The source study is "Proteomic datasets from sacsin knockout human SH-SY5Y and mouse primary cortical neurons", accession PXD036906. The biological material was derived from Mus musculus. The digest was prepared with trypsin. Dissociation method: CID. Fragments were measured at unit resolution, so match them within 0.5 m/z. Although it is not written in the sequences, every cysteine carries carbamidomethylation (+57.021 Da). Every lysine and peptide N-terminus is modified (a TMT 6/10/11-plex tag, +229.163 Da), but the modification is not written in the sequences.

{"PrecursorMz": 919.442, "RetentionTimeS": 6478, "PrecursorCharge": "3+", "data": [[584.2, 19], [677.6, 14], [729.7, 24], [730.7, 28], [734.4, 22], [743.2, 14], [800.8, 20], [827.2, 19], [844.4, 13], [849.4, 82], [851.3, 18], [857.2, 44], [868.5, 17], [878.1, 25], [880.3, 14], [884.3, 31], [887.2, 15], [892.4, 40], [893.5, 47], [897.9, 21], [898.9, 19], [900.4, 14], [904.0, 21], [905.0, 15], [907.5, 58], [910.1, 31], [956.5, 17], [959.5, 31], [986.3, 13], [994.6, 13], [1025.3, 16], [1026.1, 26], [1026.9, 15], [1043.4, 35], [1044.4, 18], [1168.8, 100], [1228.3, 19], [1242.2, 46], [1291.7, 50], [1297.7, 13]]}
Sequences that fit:
  IDGAEEDPTAGSLDLSEDQYFVR 90%
Molecular formula: C116[13C]4H183N28[15N]O45 | Protein match: GRB2-associated and regulator of MAPK protein (Garem1, Q3UFT3) | Position in protein: 748-770 | Neutral mass: 2755.304 Da | Stretches of unproven order: I1-E6, T9-L13, D14-L15, S16-E17, D18-Q19
Interpreted peaks:
584.2  y4
734.4  b13-H2O 2+
743.2  b13 2+
800.8  b14 2+ or y14 2+
827.2  y6
844.4  b6
851.3  y15 2+
857.2  b15 2+
956.5  y7 or b17-H2O 2+
959.5  b7
1025.3  y8-H2O
1043.4  y8
1044.4  y8 13C
1168.8  b20 2+
1242.2  b21 2+
1291.7  b22 2+